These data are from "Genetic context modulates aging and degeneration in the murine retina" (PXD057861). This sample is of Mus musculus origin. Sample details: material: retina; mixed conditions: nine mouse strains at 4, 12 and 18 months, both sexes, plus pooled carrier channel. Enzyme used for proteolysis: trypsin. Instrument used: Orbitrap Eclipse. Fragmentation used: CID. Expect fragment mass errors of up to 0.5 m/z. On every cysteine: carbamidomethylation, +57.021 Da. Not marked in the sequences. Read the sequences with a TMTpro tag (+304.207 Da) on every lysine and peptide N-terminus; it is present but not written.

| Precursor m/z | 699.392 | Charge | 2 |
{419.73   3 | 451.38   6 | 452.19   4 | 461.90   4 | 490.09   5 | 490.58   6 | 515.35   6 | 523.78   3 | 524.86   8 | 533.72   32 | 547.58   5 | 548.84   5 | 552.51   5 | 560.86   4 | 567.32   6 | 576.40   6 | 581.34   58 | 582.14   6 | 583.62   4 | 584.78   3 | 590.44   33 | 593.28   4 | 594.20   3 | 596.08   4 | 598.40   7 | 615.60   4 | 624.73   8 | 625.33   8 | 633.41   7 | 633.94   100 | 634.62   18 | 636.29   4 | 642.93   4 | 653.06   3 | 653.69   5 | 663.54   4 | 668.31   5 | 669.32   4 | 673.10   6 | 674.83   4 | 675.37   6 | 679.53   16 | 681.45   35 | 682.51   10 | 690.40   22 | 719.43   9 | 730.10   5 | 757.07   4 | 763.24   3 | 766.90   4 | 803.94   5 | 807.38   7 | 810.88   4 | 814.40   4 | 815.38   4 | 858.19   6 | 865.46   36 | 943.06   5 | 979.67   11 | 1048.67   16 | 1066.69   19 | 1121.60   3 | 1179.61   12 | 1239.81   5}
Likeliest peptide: FNIWGGSLSL
Posterior probability: 99%
Modified residues: only the fixed ones | Calculated monoisotopic mass: 1396.7675 Da | Explained intensity: 22% | Bonds covered: 5 of 9 | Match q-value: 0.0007 | Protein: Trifunctional enzyme subunit beta, mitochondrial (Hadhb, Q99JY0) | Species: Mus musculus | Order not fixed by the main ion series: F1-I3, S9-L10
Fragment assignments:
ion	m/z
y6-18	515.35
b3	679.53
prec-18(2+)	690.40
y7	719.43
b4	865.46
b6	979.67
b7-18	1048.67
b7	1066.69
b8	1179.61